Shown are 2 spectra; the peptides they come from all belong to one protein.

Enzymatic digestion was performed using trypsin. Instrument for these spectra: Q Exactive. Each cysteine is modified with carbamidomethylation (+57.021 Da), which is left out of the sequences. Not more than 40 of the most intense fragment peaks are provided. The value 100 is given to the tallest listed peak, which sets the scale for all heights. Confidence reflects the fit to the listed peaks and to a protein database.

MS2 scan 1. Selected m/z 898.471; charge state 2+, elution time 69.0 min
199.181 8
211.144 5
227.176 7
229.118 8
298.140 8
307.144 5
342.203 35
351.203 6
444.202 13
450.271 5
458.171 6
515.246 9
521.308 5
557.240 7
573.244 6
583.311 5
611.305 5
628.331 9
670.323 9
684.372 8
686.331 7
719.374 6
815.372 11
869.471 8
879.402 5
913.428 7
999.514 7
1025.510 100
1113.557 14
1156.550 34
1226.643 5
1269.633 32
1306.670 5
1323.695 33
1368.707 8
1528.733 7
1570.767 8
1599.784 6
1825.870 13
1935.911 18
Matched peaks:
ion	m/z
y3	351.203
y4	450.271
y5	521.308
y6	684.372
y9	999.514
y10	1113.557
y11	1226.643
y12	1323.695
b2	227.176
b3	342.203
y12-17	1306.670
a2	199.181
Suggested sequence: ILDMPLNSEVYAVGFK (prob. 99%)
Likely co-fragmented peptide: LDATNIIQPEACVLMPIELEHCK, 3+, precursor 898.78. Ions: b2 229.118, y2 307.144, y3 444.202, b5 515.246, y4 573.244, b6 628.331, y5 686.331, y6 815.372, b8 869.471, y8 1025.510, y9 1156.550, y10 1269.633, y11 1368.707, y12 1528.733, y15 1825.870

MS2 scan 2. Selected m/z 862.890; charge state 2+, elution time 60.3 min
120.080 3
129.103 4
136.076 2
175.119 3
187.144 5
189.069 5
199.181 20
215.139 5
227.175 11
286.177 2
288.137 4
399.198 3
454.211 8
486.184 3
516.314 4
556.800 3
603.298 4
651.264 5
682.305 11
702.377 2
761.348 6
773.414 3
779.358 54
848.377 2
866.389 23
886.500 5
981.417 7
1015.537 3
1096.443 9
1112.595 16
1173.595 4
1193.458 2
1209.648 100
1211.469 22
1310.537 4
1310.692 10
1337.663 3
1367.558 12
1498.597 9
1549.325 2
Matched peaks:
ion	m/z
y3	454.211
y5	682.305
y6	779.358
y7	866.389
y8	981.417
y9	1096.443
y10	1211.469
y11	1310.537
y12	1367.558
y13	1498.597
b2	227.175
y1-18	129.103
y7-18	848.377
y10-18	1193.458
a2	199.181
int(MG)	189.069
int(MGV)	288.137
int(PPMC)	486.184
imm F	120.080
Suggested sequence: LIMGVDDDSPPMCFK (prob. 99%)
Likely co-fragmented peptide: TLAQTPPELAADIVER, 2+, precursor 862.47. Ions: y1 175.119, b2 215.139, b3 286.177, y4 516.314, y6 702.377, y7 773.414, y8 886.500, y9 1015.537, y10 1112.595, y11 1209.648, y12 1310.692

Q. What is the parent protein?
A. ABC transporter, substrate-binding protein, family 3 (FUT82_08315, A0A0B7H0C1, Treponema phagedenis).

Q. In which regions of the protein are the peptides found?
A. LIMGVDDDSPPMCFK (44-58), ILDMPLNSEVYAVGFK (217-232).

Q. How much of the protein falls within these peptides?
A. They cover 31 of 273 residues (11%).